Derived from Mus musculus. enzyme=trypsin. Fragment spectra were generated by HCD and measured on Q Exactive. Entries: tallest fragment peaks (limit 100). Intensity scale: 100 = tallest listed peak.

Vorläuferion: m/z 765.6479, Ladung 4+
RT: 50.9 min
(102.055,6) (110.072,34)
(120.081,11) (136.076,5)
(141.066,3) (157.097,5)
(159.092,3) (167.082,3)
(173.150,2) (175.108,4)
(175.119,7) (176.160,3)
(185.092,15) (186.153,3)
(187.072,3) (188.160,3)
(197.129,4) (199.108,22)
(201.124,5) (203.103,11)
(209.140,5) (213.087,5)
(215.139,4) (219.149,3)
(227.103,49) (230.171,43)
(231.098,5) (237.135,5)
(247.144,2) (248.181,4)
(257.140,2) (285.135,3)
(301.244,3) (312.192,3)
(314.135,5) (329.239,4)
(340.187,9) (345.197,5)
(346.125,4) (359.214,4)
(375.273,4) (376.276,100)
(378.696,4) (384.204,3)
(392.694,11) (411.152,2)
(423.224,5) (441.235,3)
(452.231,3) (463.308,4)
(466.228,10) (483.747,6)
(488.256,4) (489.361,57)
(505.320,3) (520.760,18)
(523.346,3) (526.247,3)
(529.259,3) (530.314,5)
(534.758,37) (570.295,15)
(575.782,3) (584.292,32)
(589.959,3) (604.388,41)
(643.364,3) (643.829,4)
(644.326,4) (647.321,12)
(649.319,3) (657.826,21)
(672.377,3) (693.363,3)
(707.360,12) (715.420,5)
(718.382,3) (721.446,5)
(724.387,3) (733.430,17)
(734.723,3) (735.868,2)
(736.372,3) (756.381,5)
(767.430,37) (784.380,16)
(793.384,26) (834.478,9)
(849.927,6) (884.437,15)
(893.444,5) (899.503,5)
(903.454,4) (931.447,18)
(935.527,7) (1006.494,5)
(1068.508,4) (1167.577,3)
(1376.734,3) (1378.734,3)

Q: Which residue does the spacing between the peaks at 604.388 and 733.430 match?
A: The interval measures 129.042 and matches glutamate (E), residue mass 129.043.

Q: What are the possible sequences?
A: [TMT6plex]-DTSNHFHVFVGDLSPEITTEDIK[TMT6plex]
Assignment confidence: secure
Also possible: none close

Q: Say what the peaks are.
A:
  376.276 y1
  489.361 y2
  604.388 y3
  733.430 y4
  834.478 y5
  935.527 y6
  345.197 b1
  647.321 b4
  784.380 b5
  392.694 b5^2
  931.447 b6
  466.228 b6^2
  1068.508 b7
  534.758 b7^2
  1167.577 b8
  584.292 b8^2
  657.826 b9^2
  707.360 b10^2
  735.868 b11^2
  793.384 b12^2
  529.259 b12^3
  849.927 b13^2
  893.444 b14^2
  1006.494 b16^2
  715.420 y4-H2O
  526.247 b7-NH3^2
  575.782 b8-NH3^2
  649.319 b9-NH3^2
  884.437 b14-H2O^2
  756.381 a5
  903.454 a6
  157.097 internal VG
  167.082 internal SP-H2O
  175.108 internal TT-CO
  185.092 internal SP
  197.129 internal IT-H2O
  199.108 internal PE-CO
  201.124 internal LS
  203.103 internal TT
  209.140 internal HV-CO
  213.087 internal TE-H2O
  215.139 internal IT
  219.149 internal VF-CO
  227.103 internal PE
  231.098 internal TE
  237.135 internal HV
  247.144 internal VF
  257.140 internal HF-CO
  285.135 internal HF
  314.135 internal SPE
  340.187 internal PEI
  346.125 internal TED
  384.204 internal FHV
  441.235 internal PEIT
  102.055 immonium E
  110.072 immonium H
  120.081 immonium F
  230.171 intact tag
  736.372 b11^2 iso1

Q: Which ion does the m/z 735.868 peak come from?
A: The ion b11^2 gives the peak at m/z 735.868; it corresponds to the first 11 residues (DTSNHFHVFVG), charge 2+.

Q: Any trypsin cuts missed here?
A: Count: 0.